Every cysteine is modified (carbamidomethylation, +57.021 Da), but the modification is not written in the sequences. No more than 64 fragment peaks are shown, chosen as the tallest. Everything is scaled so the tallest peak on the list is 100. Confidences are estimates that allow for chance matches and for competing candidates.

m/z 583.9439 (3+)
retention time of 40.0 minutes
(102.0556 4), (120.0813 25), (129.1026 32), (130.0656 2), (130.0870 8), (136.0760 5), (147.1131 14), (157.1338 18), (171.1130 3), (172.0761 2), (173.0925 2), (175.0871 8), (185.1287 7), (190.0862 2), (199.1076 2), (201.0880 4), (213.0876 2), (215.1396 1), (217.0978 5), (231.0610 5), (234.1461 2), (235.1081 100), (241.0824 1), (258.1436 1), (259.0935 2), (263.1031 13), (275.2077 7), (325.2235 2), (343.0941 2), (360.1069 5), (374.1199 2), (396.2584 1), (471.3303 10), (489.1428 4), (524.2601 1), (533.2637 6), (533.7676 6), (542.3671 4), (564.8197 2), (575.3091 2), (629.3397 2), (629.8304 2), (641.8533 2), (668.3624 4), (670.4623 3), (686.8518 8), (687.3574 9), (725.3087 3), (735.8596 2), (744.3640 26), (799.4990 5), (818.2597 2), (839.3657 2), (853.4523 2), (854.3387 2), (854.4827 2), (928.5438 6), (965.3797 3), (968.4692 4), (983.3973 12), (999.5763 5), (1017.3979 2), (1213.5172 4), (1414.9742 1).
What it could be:
1) DFDDEEAEEKAPVKK (almost certain)
Modifications: none; Molecular formula: C75H116N18O30; Calculated monoisotopic mass: 1748.8105 Da
Labelled peaks: 102.0556 (immonium E) | 120.0813 (immonium F) | 129.1026 (y(1)-H2O) | 130.0870 (y(1)-NH3) | 147.1131 (y(1)) | 173.0925 (internal EA-CO) | 201.0880 (internal EA) | 231.0610 (internal DD) | 235.1081 (a(2)) | 241.0824 (internal EE-H2O) | 258.1436 (internal EK) | 259.0935 (internal EE) | 263.1031 (b(2)) | 275.2077 (y(2)) | 325.2235 (internal PVK) | 360.1069 (internal DDE) | 374.1199 (internal DEE) | 396.2584 (internal KAPV) | 471.3303 (y(4)) | 542.3671 (y(5)) | 564.8197 (y(10)^2) | 629.3397 (y(11)^2) | 670.4623 (y(6)) | 686.8518 (y(12)^2) | 687.3574 (y(12)^2 iso1) | 735.8596 (y(13)-NH3^2) | 744.3640 (y(13)^2) | 799.4990 (y(7)) | 928.5438 (y(8)) | 999.5763 (y(9))

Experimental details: Material from Homo sapiens was analysed. Sample details: material: cell line. For these spectra the fragmentation method was HCD.